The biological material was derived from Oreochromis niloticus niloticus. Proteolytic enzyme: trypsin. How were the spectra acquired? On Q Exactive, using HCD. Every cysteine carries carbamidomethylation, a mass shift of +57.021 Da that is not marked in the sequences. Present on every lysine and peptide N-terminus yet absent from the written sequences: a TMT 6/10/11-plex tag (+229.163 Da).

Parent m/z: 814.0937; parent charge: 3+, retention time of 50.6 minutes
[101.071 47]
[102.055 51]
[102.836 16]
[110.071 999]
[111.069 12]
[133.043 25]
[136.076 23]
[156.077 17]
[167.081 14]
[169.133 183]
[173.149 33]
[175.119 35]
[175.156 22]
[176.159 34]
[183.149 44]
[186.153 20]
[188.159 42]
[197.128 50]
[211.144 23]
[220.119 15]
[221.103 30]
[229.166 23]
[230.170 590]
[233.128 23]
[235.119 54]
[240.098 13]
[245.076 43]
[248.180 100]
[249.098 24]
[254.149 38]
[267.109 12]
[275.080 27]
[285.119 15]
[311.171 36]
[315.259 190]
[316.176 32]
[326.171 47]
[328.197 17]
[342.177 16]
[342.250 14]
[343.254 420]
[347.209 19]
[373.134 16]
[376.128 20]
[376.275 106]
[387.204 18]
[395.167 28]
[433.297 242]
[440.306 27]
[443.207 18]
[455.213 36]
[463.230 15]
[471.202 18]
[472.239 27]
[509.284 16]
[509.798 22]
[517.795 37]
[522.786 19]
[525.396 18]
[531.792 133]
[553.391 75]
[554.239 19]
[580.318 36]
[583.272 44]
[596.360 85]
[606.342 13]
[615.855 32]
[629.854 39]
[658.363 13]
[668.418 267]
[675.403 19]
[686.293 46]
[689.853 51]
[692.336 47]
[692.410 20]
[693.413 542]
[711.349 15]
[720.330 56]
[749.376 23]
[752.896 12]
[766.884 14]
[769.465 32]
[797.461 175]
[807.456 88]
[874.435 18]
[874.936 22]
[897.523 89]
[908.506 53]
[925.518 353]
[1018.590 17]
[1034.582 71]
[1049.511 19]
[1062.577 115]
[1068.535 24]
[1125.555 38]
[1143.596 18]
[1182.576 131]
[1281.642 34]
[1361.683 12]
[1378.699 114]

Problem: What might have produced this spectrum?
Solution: LPIDEQHPVGGCTNPYGK
Estimated confidence: confident

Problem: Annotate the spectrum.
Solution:
- 101.071: Q immonium
- 102.055: E immonium
- 110.071: H immonium
- 133.043: C(cam) immonium
- 136.076: Y immonium
- 169.133: PV-CO internal
- 183.149: PI-CO internal
- 197.128: PV internal
- 211.144: PI internal
- 230.170: intact tag
- 235.119: HP internal
- 245.076: DE internal
- 254.149: PVG internal
- 275.080: GGC internal
- 311.171: PVGG internal
- 315.259: a1
- 326.171: PID internal
- 343.254: b1
- 347.209: y4 2+
- 373.134: DEQ internal
- 376.128: CTN internal
- 376.275: y1
- 395.167: EQH internal
- 433.297: y2
- 440.306: b2
- 455.213: PIDE internal
- 471.202: PVGGC internal
- 522.786: b7-H2O 2+
- 525.396: a3
- 531.792: b7 2+
- 553.391: b3
- 580.318: b8 2+
- 583.272: PIDEQ internal
- 596.360: y3
- 629.854: b9 2+
- 658.363: b10 2+
- 668.418: b4
- 675.403: y4-H2O
- 689.853: y11 2+
- 693.413: y4
- 720.330: PIDEQH internal
- 749.376: y12-H2O 2+
- 766.884: b12 2+
- 769.465: a5
- 797.461: b5
- 807.456: y5
- 874.435: b14 2+
- 874.936: b14 2+ M+1
- 897.523: a6
- 908.506: y6
- 925.518: b6
- 1034.582: a7
- 1049.511: y17 2+
- 1062.577: b7
- 1068.535: y7
- 1125.555: y8
- 1182.576: y9
- 1281.642: y10
- 1361.683: y11-NH3
- 1378.699: y11